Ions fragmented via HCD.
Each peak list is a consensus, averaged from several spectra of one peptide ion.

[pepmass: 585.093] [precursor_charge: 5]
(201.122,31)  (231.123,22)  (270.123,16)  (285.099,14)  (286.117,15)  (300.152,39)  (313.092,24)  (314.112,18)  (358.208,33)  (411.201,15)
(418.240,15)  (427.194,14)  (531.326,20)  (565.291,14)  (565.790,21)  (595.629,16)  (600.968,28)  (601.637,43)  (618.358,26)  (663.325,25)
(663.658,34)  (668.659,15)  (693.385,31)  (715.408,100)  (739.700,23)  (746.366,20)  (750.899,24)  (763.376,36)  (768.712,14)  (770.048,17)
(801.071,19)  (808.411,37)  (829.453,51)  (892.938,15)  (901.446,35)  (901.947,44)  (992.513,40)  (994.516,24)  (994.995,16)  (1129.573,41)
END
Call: ALEWLADIWWDDKKHYNPSLKDR and a sodium ion in place of a proton (+21.982 Da), position not fixed by the fragments (99%)
Peak labels: 201.12 internal SL, 300.15 internal LAD, 358.21 y6++, 418.24 y3, 531.33 y4, 565.29 y9++, 618.36 y5, 663.33 y15+++, 663.66 y15+++ 13C, 693.39 y11++, 715.41 y6, 750.90 y12++, 808.41 y13++, 829.45 y7, 892.94 y14-NH3++, 901.45 y14++, 901.95 y14++ 13C, 992.51 y8, 1129.57 y9